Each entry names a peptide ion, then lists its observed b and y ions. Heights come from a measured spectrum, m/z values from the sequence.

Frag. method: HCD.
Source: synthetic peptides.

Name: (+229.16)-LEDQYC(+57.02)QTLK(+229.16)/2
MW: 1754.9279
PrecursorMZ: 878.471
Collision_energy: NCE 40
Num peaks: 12
343.254 38 b1+
376.276 61 y1+
472.297 32 b2+
489.360 24 y2+
587.324 100 b3+
590.407 18 y3+
715.382 39 b4+
718.466 7 y4+
1038.476 8 b6+
1041.560 5 y6+
1166.535 4 b7+
1169.619 3 y7+

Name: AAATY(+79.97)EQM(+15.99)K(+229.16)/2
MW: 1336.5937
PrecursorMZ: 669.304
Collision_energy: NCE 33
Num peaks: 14
143.081 43 b2+
214.119 29 b3+
315.166 20 b4+
376.276 90 y1+
512.225 8 y5++
523.311 76 y2+
558.196 13 b5+
562.748 87 y6++
598.267 49 y7++
651.370 79 y3+
687.239 10 b6+
780.412 100 y4+
1023.442 54 y5+
1124.490 23 y6+

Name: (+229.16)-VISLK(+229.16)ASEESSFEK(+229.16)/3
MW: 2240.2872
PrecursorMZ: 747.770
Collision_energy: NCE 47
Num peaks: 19
329.239 100 b1+
376.276 38 y1+
442.323 36 b2+
500.352 7 b5++
505.318 12 y2+
529.355 39 b3+
535.871 3 b6++
579.387 3 b7++
642.439 10 b4+
643.908 2 b8++
652.387 6 y3+
708.429 3 b9++
739.419 4 y4+
826.451 5 y5+
955.493 2 y6+
999.697 1 b5+
1084.536 1 y7+
1171.568 2 y8+
1242.605 1 y9+

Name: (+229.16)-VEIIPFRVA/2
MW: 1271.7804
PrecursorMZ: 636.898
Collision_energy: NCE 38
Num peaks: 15
189.123 12 y2+
329.239 49 b1+
345.224 7 y3+
458.281 61 b2+
492.293 2 y4+
542.839 98 b7++
571.365 77 b3+
589.346 37 y5+
592.374 11 b8++
684.449 100 b4+
702.430 14 y6+
781.502 2 b5+
815.514 20 y7+
928.570 7 b6+
944.556 29 y8+

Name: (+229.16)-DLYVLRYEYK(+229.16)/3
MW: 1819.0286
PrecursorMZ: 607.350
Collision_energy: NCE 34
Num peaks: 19
270.173 2 y2++
345.197 36 b1+
376.276 35 y1+
416.226 2 y4++
458.281 23 b2+
494.277 6 y5++
495.303 36 b6++
539.339 61 y2+
550.819 6 y6++
576.834 7 b7++
600.353 8 y7++
621.345 54 b3+
641.356 30 b8++
668.382 26 y3+
681.885 16 y8++
720.413 56 b4+
722.887 7 b9++
738.427 59 y9++
831.445 100 y4+

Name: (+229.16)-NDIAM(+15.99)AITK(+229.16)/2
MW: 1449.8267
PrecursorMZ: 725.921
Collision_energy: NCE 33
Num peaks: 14
344.213 25 b1+
376.276 39 y1+
459.240 100 b2+
477.323 48 y2+
572.324 40 b3+
590.407 20 y3+
643.361 37 b4+
661.445 31 y4+
790.397 11 b5+
808.480 7 y5+
861.434 10 b6+
879.517 17 y6+
974.518 10 b7+
992.601 14 y7+

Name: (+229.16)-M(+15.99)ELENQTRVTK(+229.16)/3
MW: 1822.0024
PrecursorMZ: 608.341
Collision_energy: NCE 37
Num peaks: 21
366.750 7 y4++
376.276 32 y1+
377.206 7 b1+
417.274 8 y5++
477.323 81 y2+
481.303 7 y6++
506.248 17 b2+
538.325 100 y7++
576.392 64 y3+
602.846 15 y8++
619.332 12 b3+
624.316 5 b8++
659.388 47 y9++
723.909 61 y10++
732.493 2 y4+
748.375 22 b4+
862.418 8 b5+
990.476 5 b6+
1075.642 2 y7+
1204.685 2 y8+
1447.741 10 b10+

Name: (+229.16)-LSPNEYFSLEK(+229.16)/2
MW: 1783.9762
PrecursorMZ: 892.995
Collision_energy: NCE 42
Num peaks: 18
343.254 100 b1+
376.276 62 y1+
430.286 69 b2+
505.318 26 y2+
527.339 1 b3+
618.402 13 y3+
641.382 9 b4+
705.434 21 y4+
770.425 21 b5+
852.503 13 y5+
933.488 11 b6+
1015.566 7 y6+
1080.556 5 b7+
1144.609 3 y7+
1167.588 4 b8+
1258.652 1 y8+
1355.704 4 y9+
1442.736 2 y10+

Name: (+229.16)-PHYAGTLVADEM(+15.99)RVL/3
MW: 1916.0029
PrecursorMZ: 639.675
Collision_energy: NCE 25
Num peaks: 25
132.102 11 y1+
314.176 16 b3++
349.695 20 b4++
378.206 14 b5++
387.271 5 y3+
425.210 6 y7++
428.729 94 b6++
464.282 12 b2+
474.745 10 y8++
485.271 100 b7++
534.307 13 y4+
534.806 53 b8++
570.324 15 b9++
627.345 9 b3+
627.838 8 b10++
663.349 14 y5+
698.382 5 b4+
755.404 6 b5+
778.376 46 y6+
849.413 94 y7+
856.451 22 b6+
948.482 45 y8+
969.536 16 b7+
1061.566 8 y9+
1219.635 5 y11+